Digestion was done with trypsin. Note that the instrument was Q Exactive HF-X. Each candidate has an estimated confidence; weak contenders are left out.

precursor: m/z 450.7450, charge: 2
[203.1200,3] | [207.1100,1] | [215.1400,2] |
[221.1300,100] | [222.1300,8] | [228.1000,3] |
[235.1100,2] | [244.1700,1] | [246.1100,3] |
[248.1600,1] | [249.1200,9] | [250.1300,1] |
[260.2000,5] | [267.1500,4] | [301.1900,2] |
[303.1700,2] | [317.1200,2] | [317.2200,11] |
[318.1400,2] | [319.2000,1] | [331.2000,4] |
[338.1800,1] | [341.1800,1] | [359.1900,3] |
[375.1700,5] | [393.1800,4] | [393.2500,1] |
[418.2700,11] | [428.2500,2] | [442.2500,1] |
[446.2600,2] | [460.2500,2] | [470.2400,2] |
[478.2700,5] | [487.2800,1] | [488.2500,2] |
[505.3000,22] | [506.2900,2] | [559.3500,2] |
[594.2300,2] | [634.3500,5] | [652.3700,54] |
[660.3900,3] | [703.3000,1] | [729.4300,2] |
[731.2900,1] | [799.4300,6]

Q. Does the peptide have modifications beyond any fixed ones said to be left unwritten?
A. No.

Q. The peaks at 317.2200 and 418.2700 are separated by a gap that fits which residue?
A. Gap of 101.0500 observed, consistent with residue mass 101.0477 for threonine (T).

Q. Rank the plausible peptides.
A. TFFSTGLK
P(correct): 99%
Alternatives: none

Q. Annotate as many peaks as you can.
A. 221.1300 is a2 | 652.3700 is y6 | 505.3000 is y5 | 418.2700 is y4 | 317.2200 is y3 | 249.1200 is b2 | 799.4300 is y7 | 260.2000 is y2 | 634.3500 is y6-H2O | 393.1800 is int(FSTG) | 246.1100 is int(STG) | 228.1000 is int(STG-H2O) | 235.1100 is int(FS) | 487.2800 is y5-H2O

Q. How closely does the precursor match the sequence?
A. The m/z should be 450.7449 in theory, so the error is +0.2 ppm.